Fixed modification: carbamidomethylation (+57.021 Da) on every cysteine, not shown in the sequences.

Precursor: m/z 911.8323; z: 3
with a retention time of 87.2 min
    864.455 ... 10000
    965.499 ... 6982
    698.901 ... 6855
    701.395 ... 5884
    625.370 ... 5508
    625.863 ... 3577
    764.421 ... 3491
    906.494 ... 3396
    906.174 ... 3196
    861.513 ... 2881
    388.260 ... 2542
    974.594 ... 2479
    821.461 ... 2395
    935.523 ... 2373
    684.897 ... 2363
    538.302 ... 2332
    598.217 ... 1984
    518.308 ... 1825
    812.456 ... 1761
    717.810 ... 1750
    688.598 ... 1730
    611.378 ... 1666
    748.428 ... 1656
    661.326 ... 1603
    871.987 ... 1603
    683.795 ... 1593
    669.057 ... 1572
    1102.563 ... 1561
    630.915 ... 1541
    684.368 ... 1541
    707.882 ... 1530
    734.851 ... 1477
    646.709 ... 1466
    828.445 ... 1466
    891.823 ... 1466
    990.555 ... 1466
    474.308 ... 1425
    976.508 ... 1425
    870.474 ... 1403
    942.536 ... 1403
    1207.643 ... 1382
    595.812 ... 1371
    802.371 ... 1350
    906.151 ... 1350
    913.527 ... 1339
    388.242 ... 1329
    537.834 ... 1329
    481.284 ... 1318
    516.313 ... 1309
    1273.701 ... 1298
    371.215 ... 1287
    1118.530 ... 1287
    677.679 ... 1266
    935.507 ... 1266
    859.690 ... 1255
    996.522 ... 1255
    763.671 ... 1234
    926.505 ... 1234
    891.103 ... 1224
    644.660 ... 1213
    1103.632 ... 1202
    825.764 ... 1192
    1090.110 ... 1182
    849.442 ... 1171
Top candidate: ISSHIPLIIQFFMLQTYGQQLQK [very high, 99%]
Elemental formula: C128H201N31O33S | Monoisotopic mass: 2732.4724 Da | Mass error: +1.0 ppm | Taxon: Homo sapiens | Neutral mass: 2732.475 Da
Fragment assignments:
388.26 → y3
516.31 → y4
538.30 → b5
625.37 → b11++
684.37 → y6-NH3
698.90 → b12++
701.40 → y6
748.43 → b7
764.42 → b13++
812.46 → b14-NH3++
861.51 → b8
864.46 → y7
906.15 → precursor-NH3+++
926.51 → b16-H2O++
935.52 → b16++
965.50 → y8
974.59 → b9

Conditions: Taxon: Homo sapiens. Experimental condition: material: esophagogastric junction tissue. enzyme=trypsin. The instrument used was autoflex.